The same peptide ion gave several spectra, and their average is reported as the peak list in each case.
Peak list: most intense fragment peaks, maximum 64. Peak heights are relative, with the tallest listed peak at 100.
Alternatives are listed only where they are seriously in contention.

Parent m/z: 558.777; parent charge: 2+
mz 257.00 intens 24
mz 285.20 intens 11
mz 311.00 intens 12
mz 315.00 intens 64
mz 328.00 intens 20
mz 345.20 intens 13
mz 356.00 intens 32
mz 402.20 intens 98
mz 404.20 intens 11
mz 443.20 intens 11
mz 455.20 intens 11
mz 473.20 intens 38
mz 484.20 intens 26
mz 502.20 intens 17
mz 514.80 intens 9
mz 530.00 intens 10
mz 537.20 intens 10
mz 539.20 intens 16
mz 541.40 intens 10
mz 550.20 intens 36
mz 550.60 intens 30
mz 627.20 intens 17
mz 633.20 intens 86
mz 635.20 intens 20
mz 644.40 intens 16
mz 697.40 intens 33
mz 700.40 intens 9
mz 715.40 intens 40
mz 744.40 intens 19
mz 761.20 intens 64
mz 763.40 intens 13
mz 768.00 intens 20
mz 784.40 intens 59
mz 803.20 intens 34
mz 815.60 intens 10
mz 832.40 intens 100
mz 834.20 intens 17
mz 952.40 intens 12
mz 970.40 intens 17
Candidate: GGGLAQC[+57.0215]ASPAK 0.99
Modified residues: carbamidomethylation on C7
Intensity explained: 63%
Backbone bonds with an ion: 7 of 11
From protein: Glycerate kinase (glyctk, Q08BL7)
Order taken from the database: G1-L4, P10-A11
Assigned peaks:
a4: 257.00
b4: 285.20
y3: 315.00
b5: 356.00
y4: 402.20
y5-H2O: 455.20
y5: 473.20
b6: 484.20
parent-H2O²⁺: 550.20
b7-NH3: 627.20
y6: 633.20
b7: 644.40
b8: 715.40
y7: 761.20
y8: 832.40
b11-H2O: 952.40
b11: 970.40

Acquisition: The sample derives from Danio rerio. Fragment ions were generated by CID. Fragment tolerance: 0.5 m/z.